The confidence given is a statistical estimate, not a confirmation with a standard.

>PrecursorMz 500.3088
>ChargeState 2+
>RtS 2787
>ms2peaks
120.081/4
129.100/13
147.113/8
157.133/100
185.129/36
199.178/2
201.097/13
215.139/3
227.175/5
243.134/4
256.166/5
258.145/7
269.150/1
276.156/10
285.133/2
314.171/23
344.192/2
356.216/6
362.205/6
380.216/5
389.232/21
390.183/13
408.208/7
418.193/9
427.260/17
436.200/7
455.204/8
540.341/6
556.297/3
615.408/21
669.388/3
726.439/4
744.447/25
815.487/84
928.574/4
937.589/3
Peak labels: 157.133 is a2+ | 815.487 is y7+ | 185.129 is b2+ | 744.447 is y6+ | 314.171 is int. LAE | 615.408 is y5+ | 276.156 is y2+ | 147.113 is y1+ | 258.145 is y2-H2O+ | 356.216 is int. ELL | 227.175 is int. LL | 256.166 is b3+ | 243.134 is int. EL | 726.439 is y6-H2O+ | 928.574 is y8+ | 215.139 is int. EL-CO
Peptide matches:
1. ALAELLLEK, 99%
Theoretical neutral mass: 998.6012 Da
Precursor error: +1.8 ppm
Observed mass: 998.603 Da

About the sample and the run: The digestion used trypsin.